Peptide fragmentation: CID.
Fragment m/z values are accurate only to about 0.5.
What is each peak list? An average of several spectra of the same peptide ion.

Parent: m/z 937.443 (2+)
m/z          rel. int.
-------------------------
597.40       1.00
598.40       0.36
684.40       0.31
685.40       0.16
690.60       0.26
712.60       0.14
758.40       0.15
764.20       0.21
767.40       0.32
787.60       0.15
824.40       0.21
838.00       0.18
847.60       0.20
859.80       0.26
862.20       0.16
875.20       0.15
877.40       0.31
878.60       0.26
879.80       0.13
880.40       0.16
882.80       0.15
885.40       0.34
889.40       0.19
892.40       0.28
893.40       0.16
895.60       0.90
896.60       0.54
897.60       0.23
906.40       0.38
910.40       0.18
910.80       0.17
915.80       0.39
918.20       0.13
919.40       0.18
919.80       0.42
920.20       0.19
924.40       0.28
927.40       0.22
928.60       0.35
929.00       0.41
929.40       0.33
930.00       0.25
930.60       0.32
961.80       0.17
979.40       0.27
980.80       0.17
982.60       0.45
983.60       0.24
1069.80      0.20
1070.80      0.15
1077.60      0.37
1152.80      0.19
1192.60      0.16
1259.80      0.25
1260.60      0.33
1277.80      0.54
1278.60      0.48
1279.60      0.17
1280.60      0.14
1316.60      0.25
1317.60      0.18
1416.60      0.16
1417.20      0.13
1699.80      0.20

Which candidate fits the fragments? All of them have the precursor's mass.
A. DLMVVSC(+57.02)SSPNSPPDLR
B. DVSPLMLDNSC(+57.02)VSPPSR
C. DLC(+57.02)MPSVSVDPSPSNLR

DLMVVSC(+57.02)SSPNSPPDLR (A). Matched b and y ion counts: 11 for A, 3 for B and 3 for C.

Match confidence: very high, 99%
Peak annotations: y5+ = 597.40, y6+ = 684.40, y8+ = 895.60, y9+ = 982.60, y12+ = 1316.60, b8+ = 892.40, b9+ = 979.40, b16+ = 1699.80, b12-NH3+ = 1260.60, p-H2O++ = 928.60, y5+ 13C = 598.40, y6+ 13C = 685.40, b8+ 13C = 893.40, y8+ 13C = 896.60, y9+ 13C = 983.60, y12+ 13C = 1317.60